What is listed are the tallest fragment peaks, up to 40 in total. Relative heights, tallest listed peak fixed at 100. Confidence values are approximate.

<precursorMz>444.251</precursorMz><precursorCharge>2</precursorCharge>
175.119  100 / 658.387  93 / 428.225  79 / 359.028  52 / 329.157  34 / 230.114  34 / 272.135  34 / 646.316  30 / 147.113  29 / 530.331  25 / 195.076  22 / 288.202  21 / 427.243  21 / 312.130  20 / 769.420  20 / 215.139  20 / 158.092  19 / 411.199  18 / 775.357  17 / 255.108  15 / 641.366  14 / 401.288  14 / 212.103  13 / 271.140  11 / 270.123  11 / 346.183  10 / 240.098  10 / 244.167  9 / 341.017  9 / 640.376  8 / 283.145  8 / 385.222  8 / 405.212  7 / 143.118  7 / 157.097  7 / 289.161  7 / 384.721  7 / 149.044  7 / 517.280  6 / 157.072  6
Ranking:
1. TQQEILR (almost certain)
Modifications: none | Molecular formula: C37H66N12O13 | Protein's organism: Rattus norvegicus | Observed mass: 886.487 Da | Order not fixed by the main ion series: T1-Q2
Identified fragments:
175.119  100 <y(1)> / 658.387  93 <y(5)> / 428.225  79 <none> / 359.028  52 <none> / 329.157  34 <none> / 230.114  34 <b(2)> / 272.135  34 <none> / 646.316  30 <none> / 147.113  29 <none> / 530.331  25 <y(4)> / 195.076  22 <none> / 288.202  21 <y(2)> / 427.243  21 <none> / 312.130  20 <none> / 769.420  20 <y(6)-NH3> / 215.139  20 <none> / 158.092  19 <y(1)-NH3> / 411.199  18 <none> / 775.357  17 <none> / 255.108  15 <none> / 641.366  14 <y(5)-NH3> / 401.288  14 <y(3)> / 212.103  13 <b(2)-H2O> / 271.140  11 <none> / 270.123  11 <none> / 346.183  10 <none> / 240.098  10 <none> / 244.167  9 <none> / 341.017  9 <none> / 640.376  8 <y(5)-H2O> / 283.145  8 <none> / 385.222  8 <none> / 405.212  7 <none> / 143.118  7 <none> / 157.097  7 <none> / 289.161  7 <none> / 384.721  7 <y(6)-H2O++> / 149.044  7 <none> / 517.280  6 <none> / 157.072  6 <none>

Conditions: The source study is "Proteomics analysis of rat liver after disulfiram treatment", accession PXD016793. Sample species: Rattus norvegicus. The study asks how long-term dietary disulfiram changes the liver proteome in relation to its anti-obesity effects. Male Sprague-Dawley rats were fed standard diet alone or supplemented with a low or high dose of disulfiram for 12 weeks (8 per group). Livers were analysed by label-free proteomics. Recorded for this sample: strain: Sprague-Dawley; material: liver; treatment: none (standard diet alone); dose: 0 mg/kg body weight; medium: standard diet; time: 12 weeks. Digestion enzyme: trypsin. Setup: Q Exactive, HCD.